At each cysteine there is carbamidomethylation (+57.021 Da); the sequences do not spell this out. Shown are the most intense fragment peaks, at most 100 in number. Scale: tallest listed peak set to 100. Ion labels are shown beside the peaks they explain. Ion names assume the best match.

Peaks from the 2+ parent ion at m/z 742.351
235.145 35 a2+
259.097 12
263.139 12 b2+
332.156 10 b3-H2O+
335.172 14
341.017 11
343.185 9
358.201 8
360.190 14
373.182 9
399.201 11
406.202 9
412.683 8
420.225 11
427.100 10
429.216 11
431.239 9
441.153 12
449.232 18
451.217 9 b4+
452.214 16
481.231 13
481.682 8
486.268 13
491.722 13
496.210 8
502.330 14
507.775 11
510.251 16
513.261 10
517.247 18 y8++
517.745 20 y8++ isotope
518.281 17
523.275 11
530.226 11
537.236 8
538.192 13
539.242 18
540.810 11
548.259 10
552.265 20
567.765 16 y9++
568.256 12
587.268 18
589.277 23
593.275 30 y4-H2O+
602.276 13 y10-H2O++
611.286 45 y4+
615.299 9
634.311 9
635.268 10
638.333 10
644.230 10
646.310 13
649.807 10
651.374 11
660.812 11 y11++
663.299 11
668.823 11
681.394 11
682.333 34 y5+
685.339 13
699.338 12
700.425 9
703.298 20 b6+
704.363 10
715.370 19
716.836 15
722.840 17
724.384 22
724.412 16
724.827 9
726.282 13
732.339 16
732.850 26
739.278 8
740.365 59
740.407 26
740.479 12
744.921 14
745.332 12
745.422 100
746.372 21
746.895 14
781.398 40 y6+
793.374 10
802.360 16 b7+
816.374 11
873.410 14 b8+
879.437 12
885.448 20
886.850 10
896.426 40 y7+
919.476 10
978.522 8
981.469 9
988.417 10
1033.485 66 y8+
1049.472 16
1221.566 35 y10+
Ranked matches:
  YVSTHDVAYWSR	99%
Modifications: none
Molecular formula: C68H94N18O20
Theoretical neutral mass: 1482.6892 Da
Matched intensity: 29%
Bond coverage: 8 of 11
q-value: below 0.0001
From protein: Probable alpha,alpha-trehalose-phosphate synthase [UDP-forming] 7 (TPS7, Q9LMI0)
Position in protein: 521-532
Species: Arabidopsis thaliana
Precursor neutral mass: 1482.687 Da

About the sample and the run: The sample is from Arabidopsis thaliana. The sample: extract: IgG bead affinity purification, in-gel tryptic digest. Enzyme: trypsin. Instrument of acquisition: maXis.